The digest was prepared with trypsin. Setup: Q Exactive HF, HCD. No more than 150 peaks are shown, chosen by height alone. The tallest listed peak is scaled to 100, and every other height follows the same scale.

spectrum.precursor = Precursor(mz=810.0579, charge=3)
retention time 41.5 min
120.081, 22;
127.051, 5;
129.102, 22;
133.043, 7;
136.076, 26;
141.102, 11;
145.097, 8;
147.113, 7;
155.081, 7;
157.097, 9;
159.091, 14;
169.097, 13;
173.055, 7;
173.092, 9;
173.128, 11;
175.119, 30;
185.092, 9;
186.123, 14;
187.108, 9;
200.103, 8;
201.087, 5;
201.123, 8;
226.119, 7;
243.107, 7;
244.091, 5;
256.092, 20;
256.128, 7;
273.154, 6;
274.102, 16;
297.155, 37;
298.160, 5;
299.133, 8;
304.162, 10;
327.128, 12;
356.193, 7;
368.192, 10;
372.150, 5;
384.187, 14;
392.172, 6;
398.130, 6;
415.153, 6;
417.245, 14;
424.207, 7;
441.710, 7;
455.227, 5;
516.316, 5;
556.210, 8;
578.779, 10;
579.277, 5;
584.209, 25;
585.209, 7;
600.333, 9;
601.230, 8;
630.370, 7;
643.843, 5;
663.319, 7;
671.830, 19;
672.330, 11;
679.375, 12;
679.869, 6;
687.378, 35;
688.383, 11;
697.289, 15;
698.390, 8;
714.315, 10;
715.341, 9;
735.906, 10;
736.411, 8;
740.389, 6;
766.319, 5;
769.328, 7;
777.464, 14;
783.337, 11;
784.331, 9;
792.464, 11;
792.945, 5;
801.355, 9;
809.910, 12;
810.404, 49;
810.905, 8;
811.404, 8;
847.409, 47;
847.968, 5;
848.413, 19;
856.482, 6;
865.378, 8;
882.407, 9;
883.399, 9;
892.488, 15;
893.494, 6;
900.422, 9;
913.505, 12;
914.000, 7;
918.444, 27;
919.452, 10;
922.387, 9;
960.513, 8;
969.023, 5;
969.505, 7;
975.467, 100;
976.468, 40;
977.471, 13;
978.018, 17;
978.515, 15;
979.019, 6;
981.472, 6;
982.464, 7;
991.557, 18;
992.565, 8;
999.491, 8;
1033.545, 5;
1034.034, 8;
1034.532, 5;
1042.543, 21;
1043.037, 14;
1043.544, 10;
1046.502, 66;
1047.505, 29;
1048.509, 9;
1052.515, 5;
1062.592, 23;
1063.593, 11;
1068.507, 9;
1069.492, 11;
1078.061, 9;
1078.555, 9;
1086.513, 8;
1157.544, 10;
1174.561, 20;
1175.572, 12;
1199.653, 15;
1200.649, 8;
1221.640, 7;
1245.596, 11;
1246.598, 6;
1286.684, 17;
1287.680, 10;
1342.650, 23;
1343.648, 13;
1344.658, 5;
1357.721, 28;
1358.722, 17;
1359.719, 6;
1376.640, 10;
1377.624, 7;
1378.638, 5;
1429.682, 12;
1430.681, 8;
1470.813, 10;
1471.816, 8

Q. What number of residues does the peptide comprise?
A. Length: 23 residues.

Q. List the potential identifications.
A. QDGNWISVVSPAQAGAC(cam)GNVLER
Estimated probability: 99%
Runners-up: n/a

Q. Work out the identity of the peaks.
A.
ion	m/z
y1	175.119
y2	304.162
y3	417.245
y4	516.316
y6	687.378
y7	847.409
y7^2	424.207
y8	918.444
y9	975.467
y10	1046.502
y11	1174.561
y12	1245.596
y13	1342.650
y13^2	671.830
y14	1429.682
y14^2	715.341
b2	244.091
b4	415.153
b5	601.230
b6	714.315
b7	801.355
b8	900.422
b9	999.491
b10	1086.513
y11-NH3	1157.544
y11-H2O^2	578.779
y13-NH3^2	663.319
b4-NH3	398.130
b5-NH3	584.209
b6-NH3	697.289
b7-H2O	783.337
b7-NH3	784.331
b8-H2O	882.407
b8-NH3	883.399
b9-H2O	981.472
b9-NH3	982.464
b10-H2O	1068.507
b10-NH3	1069.492
PA-CO internal	141.102
SP-CO internal	157.097
PA internal	169.097
DG internal	173.055
IS-CO internal	173.128
SP internal	185.092
SV internal	187.108
AQ internal	200.103
IS internal	201.123
SPA internal	256.128
PAQ internal	297.155
PAQA internal	368.192
SPAQ internal	384.187
Imm-C(cam)	133.043
Imm-W	159.091
PAQ internal 13C	298.160
y11-H2O^2 13C	579.277
b5-NH3 13C	585.209
y13^2 13C	672.330
y6 13C	688.383
y7 13C	848.413
y8 13C	919.452
y9 13C	976.468
y9 13C2	977.471
y10 13C	1047.505
y10 13C2	1048.509
y11 13C	1175.572
y12 13C	1246.598
y13 13C	1343.648
y13 13C2	1344.658
y14 13C	1430.681

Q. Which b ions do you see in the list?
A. b2, b4, b5, b6, b7, b8, b9 and b10.

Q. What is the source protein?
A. Glycoprotein 2 (GP2, A0A8D1DW76), residues 263 to 285; number of other genes with the same peptide: 3.